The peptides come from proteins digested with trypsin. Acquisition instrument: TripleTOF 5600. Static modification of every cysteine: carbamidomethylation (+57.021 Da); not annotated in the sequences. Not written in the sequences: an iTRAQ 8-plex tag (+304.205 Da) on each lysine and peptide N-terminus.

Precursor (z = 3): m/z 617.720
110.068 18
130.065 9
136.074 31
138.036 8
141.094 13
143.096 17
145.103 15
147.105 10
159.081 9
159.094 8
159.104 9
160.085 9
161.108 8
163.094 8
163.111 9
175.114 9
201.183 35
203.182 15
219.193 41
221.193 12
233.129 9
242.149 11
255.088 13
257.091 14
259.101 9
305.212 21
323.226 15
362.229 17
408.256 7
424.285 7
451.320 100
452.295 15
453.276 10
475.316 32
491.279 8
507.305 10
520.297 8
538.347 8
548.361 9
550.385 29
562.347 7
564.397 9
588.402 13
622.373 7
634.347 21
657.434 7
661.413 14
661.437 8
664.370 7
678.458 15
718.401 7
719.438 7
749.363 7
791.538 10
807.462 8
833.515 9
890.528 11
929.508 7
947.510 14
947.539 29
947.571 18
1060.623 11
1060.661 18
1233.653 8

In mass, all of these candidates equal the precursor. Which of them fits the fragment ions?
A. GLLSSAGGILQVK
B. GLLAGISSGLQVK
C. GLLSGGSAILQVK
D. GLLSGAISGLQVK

A fits best. Matched b and y ion counts: 11 for A, 8 for B, 9 for C and 8 for D.

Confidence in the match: 99%
Assignments: {"whole tag": 305.212, "b1": 362.229, "y1": 451.320, "b2": 475.316, "y2": 550.385, "b3": 588.402, "b4-H2O": 657.434, "y3-NH3": 661.413, "y3": 678.458, "y4": 791.538, "b6": 833.515, "b7": 890.528, "b8": 947.539, "b9": 1060.623}